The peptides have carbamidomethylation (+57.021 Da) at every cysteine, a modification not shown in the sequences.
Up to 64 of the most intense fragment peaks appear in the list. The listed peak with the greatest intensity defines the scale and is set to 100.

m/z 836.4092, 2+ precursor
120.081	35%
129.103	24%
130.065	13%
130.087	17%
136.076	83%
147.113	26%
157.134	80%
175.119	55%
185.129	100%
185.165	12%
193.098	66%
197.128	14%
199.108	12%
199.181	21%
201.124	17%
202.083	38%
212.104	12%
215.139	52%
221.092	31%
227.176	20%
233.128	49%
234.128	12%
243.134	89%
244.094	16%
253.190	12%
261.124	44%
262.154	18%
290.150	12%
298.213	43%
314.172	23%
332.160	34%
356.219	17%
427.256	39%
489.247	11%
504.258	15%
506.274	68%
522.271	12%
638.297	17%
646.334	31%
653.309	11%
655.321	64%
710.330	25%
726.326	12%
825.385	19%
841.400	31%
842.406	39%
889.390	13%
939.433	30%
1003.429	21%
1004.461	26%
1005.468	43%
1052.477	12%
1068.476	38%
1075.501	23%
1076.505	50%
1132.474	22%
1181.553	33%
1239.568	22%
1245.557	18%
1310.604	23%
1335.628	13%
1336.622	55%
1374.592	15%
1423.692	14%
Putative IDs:
#1 AIIELENYGM[Dioxidation]PFSR, fairly high
Formula: C74H114N18O24S
Share of listed intensity explained: 35%
Bonds covered: 10 of 13
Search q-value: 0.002
Protein: Succinate dehydrogenase [ubiquinone] flavoprotein subunit, mitochondrial (sdha-2, O44954)
Protein's organism: Caenorhabditis elegans
Order taken from the database: A1-I2, G9-M10, P11-F12
Fragment assignments:
175.12,y1
262.15,y2
506.27,y4
726.33,y6
889.39,y7
1003.43,y8
1132.47,y9
1245.56,y10
1374.59,y11
185.13,b2
298.21,b3
427.26,b4
489.25,y4-17
157.13,a2
332.16,internal-PFS
356.22,internal-IIE
120.08,immonium F
136.08,immonium Y

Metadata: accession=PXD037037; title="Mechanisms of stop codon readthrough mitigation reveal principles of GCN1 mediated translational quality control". Species in the dataset: Caenorhabditis elegans and Homo sapiens. Proteins were cut into peptides with trypsin. Data were collected with HCD fragmentation on Q Exactive HF.